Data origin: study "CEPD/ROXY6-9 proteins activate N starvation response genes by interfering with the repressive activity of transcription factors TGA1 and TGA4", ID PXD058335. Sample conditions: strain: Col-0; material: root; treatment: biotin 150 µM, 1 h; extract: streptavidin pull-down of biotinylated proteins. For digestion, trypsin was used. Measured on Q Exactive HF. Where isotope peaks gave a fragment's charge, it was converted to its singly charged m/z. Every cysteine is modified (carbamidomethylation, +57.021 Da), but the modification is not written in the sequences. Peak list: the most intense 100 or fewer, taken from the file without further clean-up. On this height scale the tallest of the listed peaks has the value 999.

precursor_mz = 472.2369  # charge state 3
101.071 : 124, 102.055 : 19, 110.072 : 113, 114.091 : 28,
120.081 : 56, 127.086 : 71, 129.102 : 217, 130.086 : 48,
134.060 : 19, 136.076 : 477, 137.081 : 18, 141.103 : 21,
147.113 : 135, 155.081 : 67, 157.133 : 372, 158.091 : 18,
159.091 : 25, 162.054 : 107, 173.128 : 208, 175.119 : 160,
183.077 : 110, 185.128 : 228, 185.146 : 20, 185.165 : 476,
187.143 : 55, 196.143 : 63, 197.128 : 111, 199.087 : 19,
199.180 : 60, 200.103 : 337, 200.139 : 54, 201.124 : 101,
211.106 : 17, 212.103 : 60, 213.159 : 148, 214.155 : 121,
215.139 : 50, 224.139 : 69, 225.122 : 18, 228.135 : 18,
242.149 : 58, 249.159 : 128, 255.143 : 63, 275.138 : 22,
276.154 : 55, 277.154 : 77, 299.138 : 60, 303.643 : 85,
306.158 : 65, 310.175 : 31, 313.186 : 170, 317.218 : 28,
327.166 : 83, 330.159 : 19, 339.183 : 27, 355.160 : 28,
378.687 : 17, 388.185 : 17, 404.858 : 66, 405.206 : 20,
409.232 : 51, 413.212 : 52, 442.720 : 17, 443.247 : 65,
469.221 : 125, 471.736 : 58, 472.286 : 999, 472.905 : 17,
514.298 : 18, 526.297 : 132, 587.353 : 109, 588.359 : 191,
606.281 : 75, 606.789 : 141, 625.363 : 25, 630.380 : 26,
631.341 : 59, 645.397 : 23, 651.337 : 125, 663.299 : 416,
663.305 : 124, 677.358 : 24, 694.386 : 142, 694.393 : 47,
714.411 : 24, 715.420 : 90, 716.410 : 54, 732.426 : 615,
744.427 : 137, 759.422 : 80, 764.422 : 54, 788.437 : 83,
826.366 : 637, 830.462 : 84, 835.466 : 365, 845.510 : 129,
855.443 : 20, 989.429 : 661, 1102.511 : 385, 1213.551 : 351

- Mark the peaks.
  101.071 → imm. Q
110.072 → imm. H
136.076 → imm. Y
137.081 → imm. Y M+1
157.133 → a2
158.091 → y1-NH3
175.119 → y1
185.128 → b2
303.643 → y4++
306.158 → y2
313.186 → b3
469.221 → y3
606.281 → y4
663.305 → y5
826.366 → y6
989.429 → y7
1102.511 → y8
1213.551 → y9-NH3

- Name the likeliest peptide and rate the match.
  {"IAQLYYGHYMR": "confident, 99%"}

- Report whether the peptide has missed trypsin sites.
  No missed cleavages.

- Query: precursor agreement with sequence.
  Theoretical m/z = 472.2361, thus error = +1.8 ppm.

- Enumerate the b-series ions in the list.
  b2 and b3.